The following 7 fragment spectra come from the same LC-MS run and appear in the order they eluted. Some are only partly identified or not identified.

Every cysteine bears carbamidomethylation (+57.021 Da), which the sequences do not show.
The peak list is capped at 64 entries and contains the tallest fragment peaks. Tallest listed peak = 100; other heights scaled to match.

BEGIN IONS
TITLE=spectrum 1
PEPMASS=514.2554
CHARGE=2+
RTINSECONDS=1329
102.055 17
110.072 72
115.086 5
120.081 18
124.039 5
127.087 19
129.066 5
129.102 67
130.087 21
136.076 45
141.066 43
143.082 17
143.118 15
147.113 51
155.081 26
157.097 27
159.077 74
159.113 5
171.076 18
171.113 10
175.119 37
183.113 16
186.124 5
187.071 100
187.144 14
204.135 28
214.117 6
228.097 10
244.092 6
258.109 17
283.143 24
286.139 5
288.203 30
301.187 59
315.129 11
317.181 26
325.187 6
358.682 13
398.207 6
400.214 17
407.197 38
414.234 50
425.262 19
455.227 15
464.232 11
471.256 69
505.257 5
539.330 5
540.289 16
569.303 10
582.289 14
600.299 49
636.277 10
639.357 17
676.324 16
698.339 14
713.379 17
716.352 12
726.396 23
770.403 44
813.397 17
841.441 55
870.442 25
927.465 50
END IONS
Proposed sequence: GEAGLEGPP[Oxidation]GK
Assignment confidence: 70%
Alternative assignments: GEAGLEGP[Oxidation]PGK 5%
Neutral mass: 1026.496 Da
Fragment assignments for the first candidate: 187.071 b2, 159.077 a2, 471.256 y5, 129.102 y1-H2O, 841.441 y9, 147.113 y1, 414.234 y4, 600.299 y6, 770.403 y8, 204.135 y2, 317.181 y3, 130.087 y1-NH3, 102.055 imm(E), 258.109 b3, 713.379 y7, 582.289 y6-H2O, 315.129 b4, 186.124 y2-H2O

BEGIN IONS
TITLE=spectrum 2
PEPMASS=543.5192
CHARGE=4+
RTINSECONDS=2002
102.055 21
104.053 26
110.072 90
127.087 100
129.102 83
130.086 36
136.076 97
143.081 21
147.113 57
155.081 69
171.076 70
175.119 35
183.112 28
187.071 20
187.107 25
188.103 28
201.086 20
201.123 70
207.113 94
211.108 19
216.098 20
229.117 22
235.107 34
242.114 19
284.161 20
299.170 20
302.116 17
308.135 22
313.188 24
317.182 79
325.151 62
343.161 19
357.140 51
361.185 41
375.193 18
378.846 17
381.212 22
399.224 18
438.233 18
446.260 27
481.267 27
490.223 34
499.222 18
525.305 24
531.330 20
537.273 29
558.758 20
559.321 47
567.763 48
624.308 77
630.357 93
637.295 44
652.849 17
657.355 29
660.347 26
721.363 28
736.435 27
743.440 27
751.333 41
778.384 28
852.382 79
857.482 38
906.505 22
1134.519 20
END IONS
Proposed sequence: GPLGKP[Oxidation]GLP[Oxidation]GMP[Oxidation]GADGPP[Oxidation]GHP[Oxidation]GK
Assignment confidence: 25%
Alternative assignments: GP[Oxidation]LGKPGLP[Oxidation]GMP[Oxidation]GADGPP[Oxidation]GHP[Oxidation]GK 10%
Neutral mass: 2170.048 Da
Fragment assignments for the first candidate: 127.087 a2, 110.072 imm(H), 129.102 y1-H2O, 317.182 y3, 624.308 y6, 155.081 b2, 325.151 int(GPP[Oxidation]G), 147.113 y1, 357.140 int(P[Oxidation]GAD), 567.763 y12^2, 361.185 y7^2, 130.086 y1-NH3, 778.384 y8, 721.363 y7, 736.435 b8, 104.053 imm(M), 187.107 y2-NH3, 906.505 b10, 308.135 int(P[Oxidation]GH), 1134.519 y12, 299.170 y3-H2O, 284.161 int(P[Oxidation]GL), 558.758 y12-H2O^2, 242.114 int(P[Oxidation]GA), 302.116 int(P[Oxidation]GM), 378.846 y12^3

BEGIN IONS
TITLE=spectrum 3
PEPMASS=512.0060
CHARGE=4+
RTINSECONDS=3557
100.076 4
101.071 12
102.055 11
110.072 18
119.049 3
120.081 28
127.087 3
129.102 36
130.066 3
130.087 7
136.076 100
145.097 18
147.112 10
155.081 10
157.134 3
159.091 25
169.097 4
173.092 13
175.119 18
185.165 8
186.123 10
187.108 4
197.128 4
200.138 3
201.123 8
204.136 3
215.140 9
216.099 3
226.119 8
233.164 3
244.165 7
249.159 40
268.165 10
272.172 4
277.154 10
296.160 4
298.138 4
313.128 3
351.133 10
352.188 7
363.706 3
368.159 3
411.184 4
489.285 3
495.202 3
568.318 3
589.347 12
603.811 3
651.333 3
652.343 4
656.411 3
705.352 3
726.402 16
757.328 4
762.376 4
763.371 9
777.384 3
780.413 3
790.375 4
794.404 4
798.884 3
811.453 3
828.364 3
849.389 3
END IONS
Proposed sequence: YLATASTMDHAR[Deamidated]HGFLPR
Assignment confidence: 40%
Neutral mass: 2043.995 Da
Fragment assignments: 136.076 imm(Y), 249.159 a2, 120.081 imm(F), 110.072 imm(H), 145.097 int(AT-CO), 175.119 y1, 726.402 y6, 173.092 int(AT), 589.347 y5, 155.081 int(AT-H2O), 277.154 b2, 763.371 y13^2, 272.172 y2, 790.375 y14-NH3^2, 363.706 y6^2, 798.884 y14^2, 603.811 y10^2

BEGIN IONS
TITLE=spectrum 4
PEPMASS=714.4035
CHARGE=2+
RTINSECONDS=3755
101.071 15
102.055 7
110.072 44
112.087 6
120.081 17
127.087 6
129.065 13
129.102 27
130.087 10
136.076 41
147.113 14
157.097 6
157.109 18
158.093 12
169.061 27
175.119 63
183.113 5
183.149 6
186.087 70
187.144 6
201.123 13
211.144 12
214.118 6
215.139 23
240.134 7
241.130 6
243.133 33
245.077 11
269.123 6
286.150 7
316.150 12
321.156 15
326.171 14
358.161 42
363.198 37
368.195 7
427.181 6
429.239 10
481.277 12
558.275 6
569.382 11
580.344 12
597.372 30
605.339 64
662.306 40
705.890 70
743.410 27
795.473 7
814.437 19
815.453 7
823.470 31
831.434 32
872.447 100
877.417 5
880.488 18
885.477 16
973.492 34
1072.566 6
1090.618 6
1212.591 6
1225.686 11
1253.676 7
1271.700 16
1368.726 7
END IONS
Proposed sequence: REVLVPEGPLYR
Assignment confidence: 99%
Calculated mass: 1426.7932 Da
Intensity explained: 40%
Cleavages seen: 7 of 11
Neutral mass: 1426.792 Da
Order not fixed by the main ion series: V3-V5, P6-E7, P9-L10
Fragment assignments: 705.890 precursor-NH3^2, 605.339 y5, 175.119 y1, 136.076 imm(Y), 831.434 y7, 823.470 b7, 597.372 b5, 157.109 y1-H2O, 880.488 b8, 1271.700 y11, 321.156 y2-NH3, 326.171 int(VPE), 158.093 y1-NH3, 481.277 b4-NH3, 580.344 b5-NH3, 1225.686 a11, 795.473 a7, 286.150 b2, 102.055 imm(E), 368.195 b3-NH3, 1253.676 b11, 1090.618 b10, 112.087 imm(R-NH3), 269.123 b2-NH3

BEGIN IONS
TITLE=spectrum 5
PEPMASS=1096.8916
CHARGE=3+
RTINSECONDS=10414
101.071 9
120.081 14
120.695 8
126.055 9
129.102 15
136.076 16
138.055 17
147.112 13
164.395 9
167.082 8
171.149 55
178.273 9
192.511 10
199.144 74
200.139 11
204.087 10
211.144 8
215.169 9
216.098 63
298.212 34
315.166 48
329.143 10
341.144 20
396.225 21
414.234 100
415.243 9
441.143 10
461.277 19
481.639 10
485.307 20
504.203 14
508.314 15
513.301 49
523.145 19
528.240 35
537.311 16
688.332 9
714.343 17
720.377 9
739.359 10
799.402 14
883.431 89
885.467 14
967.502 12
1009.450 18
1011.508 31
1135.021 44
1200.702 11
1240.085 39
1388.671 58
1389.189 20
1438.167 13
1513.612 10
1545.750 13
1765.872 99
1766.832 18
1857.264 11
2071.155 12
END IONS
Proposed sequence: VVSQVPSLPLPDQYPPSQITDLDATVHEDK
Assignment confidence: 90%
Calculated mass: 3287.6562 Da
Intensity explained: 68%
Cleavages seen: 9 of 29
Neutral mass: 3287.653 Da
Order not fixed by the main ion series: S3-Q4, P6-L8, P9-L10, P11-Y14, P15-D23, A24-V26, H27-D29
Fragment assignments: 414.234 b4, 1765.872 y16, 883.431 y16^2, 199.144 b2, 216.098 int(SQ), 1388.671 y25^2, 171.149 a2, 513.301 b5, 315.166 int(VSQ), 1135.021 y20^2, 1240.085 y22^2, 528.240 y4, 396.225 b4-H2O, 341.144 int(PDQ), 485.307 a5, 714.343 int(PLPDQY), 136.076 imm(Y), 129.102 y1-H2O, 508.314 int(PSLPL), 799.402 y7, 1545.750 y28^2, 147.112 y1, 101.071 imm(Q), 211.144 int(LP)

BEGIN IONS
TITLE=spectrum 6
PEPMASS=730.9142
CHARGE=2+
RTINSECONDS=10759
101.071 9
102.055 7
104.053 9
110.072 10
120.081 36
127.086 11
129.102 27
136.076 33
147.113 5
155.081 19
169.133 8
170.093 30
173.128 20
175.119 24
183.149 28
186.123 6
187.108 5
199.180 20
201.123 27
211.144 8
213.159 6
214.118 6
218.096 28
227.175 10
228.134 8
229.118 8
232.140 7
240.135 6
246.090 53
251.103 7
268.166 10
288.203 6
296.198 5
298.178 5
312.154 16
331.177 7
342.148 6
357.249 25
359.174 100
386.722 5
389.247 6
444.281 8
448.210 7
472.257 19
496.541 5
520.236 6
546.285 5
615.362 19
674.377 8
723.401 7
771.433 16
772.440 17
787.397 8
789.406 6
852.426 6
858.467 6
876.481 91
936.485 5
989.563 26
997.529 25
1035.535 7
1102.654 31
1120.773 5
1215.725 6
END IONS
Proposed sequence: NMLLIPTSFSPLK
Assignment confidence: 99%
Calculated mass: 1459.8109 Da
Intensity explained: 56%
Cleavages seen: 7 of 12
Neutral mass: 1459.814 Da
Order not fixed by the main ion series: N1-M2, P6-F9, P11-L12
Fragment assignments: 359.174 b3, 876.481 y8, 246.090 b2, 120.081 imm(F), 1102.654 y10, 218.096 a2, 183.149 int(IP-CO), 129.102 y1-H2O, 989.563 y9, 357.249 y3, 199.180 int(LL-CO), 472.257 b4, 227.175 int(LL), 104.053 imm(M), 444.281 y4, 211.144 int(IP), 331.177 a3, 858.467 y8-H2O, 342.148 b3-NH3, 520.236 int(PTSFS), 1215.725 y11, 298.178 int(SPL), 147.113 y1

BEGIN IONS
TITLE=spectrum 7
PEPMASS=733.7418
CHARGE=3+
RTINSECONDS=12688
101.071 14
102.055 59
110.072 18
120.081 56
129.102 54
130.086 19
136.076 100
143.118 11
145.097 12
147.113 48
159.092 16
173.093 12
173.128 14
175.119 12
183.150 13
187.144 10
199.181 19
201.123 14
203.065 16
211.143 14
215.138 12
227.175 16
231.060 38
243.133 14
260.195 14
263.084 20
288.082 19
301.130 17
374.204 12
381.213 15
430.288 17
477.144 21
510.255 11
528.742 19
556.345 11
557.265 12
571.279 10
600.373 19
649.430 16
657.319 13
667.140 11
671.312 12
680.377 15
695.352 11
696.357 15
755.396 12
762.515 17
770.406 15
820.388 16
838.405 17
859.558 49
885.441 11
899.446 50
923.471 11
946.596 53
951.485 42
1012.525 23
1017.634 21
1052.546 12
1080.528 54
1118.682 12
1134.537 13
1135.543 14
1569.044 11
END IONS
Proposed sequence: DN[Deamidated]GIRPPSLETASPLYLLLK via the M+1 peak
Assignment confidence: 90%
Calculated mass: 2197.1994 Da
Intensity explained: 64%
Cleavages seen: 14 of 19
Neutral mass: 2198.204 Da (M+1 peak)
Order not fixed by the main ion series: D1-N2, I4-R5, P6-S8, Y16-L17
Fragment assignments: 136.076 imm(Y), 102.055 imm(E), 1080.528 b10, 129.102 y1-H2O, 946.596 y8, 859.558 y7, 147.113 y1, 951.485 b9, 231.060 b2, 1017.634 y9, 600.373 int(PLYLL), 199.181 int(LL-CO), 130.086 y1-NH3, 288.082 b3, 838.405 b8, 762.515 y6, 430.288 y7^2, 649.430 y5, 820.388 b8-H2O, 227.175 int(LL), 203.065 a2, 201.123 int(SL), 243.133 int(LE), 260.195 y2, 173.128 int(SL-CO), 211.143 int(PL), 183.150 int(PL-CO), 557.265 b5, 1118.682 y10, 173.093 int(TA), 145.097 int(TA-CO), 374.204 int(PLY), 215.138 int(LE-CO), 187.144 y3^2

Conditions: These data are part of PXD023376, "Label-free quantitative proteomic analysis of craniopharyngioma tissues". The specimen is from Homo sapiens. Label-free proteomic comparison of the two craniopharyngioma subtypes, adamantinomatous (ACP) and papillary (PCP), using frozen tumor tissue. Six ACP and six PCP tumors were each analysed by single-run LC-MS/MS to find subtype-associated protein changes. Experimental condition: material: tumor tissue; clinical group: adamantinomatous craniopharyngioma. Protease used: trypsin. For these measurements the instrument was Q Exactive Plus and fragmentation was done by HCD.